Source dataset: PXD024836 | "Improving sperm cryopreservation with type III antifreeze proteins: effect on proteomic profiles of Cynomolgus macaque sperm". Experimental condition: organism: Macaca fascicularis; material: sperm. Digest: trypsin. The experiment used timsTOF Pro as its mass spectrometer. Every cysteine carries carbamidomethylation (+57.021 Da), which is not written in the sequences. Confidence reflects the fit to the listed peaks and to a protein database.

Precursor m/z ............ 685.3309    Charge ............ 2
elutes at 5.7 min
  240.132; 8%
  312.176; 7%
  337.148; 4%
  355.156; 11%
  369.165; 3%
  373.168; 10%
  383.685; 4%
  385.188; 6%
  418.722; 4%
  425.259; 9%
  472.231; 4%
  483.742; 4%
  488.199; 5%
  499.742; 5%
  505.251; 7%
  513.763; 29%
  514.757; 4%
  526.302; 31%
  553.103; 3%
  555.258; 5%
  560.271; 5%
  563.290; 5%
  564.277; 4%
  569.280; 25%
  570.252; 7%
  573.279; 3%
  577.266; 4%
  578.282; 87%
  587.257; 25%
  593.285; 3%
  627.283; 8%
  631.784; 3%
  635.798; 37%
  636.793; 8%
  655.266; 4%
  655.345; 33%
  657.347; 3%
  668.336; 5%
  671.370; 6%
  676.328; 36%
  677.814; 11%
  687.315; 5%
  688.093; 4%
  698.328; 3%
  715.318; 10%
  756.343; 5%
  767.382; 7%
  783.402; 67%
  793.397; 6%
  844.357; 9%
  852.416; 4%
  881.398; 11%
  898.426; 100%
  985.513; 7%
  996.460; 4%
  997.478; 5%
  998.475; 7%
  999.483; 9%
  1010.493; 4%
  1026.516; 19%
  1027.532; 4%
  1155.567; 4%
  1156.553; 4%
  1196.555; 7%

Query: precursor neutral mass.
That works out to 1368.647 Da: (m/z − 1.00728) × 2.

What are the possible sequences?
VDEKDQETLHR
Reliability: 99%

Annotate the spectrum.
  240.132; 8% unassigned
  312.176; 7% y(2)
  337.148; 4% unassigned
  355.156; 11% int DEK-18
  369.165; 3% unassigned
  373.168; 10% int DEK
  383.685; 4% y(6)-17^2+
  385.188; 6% unassigned
  418.722; 4% unassigned
  425.259; 9% y(3)
  472.231; 4% b(4)
  483.742; 4% unassigned
  488.199; 5% unassigned
  499.742; 5% unassigned
  505.251; 7% y(8)-17^2+
  513.763; 29% y(8)^2+
  514.757; 4% unassigned
  526.302; 31% y(4)
  553.103; 3% unassigned
  555.258; 5% unassigned
  560.271; 5% unassigned
  563.290; 5% unassigned
  564.277; 4% unassigned
  569.280; 25% y(9)-18^2+
  570.252; 7% unassigned
  573.279; 3% unassigned
  577.266; 4% unassigned
  578.282; 87% y(9)^2+
  587.257; 25% b(5)
  593.285; 3% unassigned
  627.283; 8% y(10)-17^2+
  631.784; 3% unassigned
  635.798; 37% y(10)^2+
  636.793; 8% unassigned
  655.266; 4% unassigned
  655.345; 33% y(5)
  657.347; 3% unassigned
  668.336; 5% unassigned
  671.370; 6% unassigned
  676.328; 36% prec-18^2+
  677.814; 11% unassigned
  687.315; 5% unassigned
  688.093; 4% unassigned
  698.328; 3% unassigned
  715.318; 10% b(6)
  756.343; 5% unassigned
  767.382; 7% unassigned
  783.402; 67% y(6)
  793.397; 6% unassigned
  844.357; 9% b(7)
  852.416; 4% unassigned
  881.398; 11% y(7)-17
  898.426; 100% y(7)
  985.513; 7% unassigned
  996.460; 4% unassigned
  997.478; 5% unassigned
  998.475; 7% unassigned
  999.483; 9% unassigned
  1010.493; 4% unassigned
  1026.516; 19% y(8)
  1027.532; 4% unassigned
  1155.567; 4% y(9)
  1156.553; 4% unassigned
  1196.555; 7% unassigned

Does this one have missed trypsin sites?
The enzyme failed to cut after K4, giving a count of 1.

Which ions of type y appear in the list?
y2, y3, y4, y5, y6, y7, y8, y9 and y10.

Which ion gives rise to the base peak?
The peak at m/z 898.426 belongs to y(7), i.e. the last 7 residues (DQETLHR), charge 1+.

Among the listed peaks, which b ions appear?
b4, b5, b6 and b7.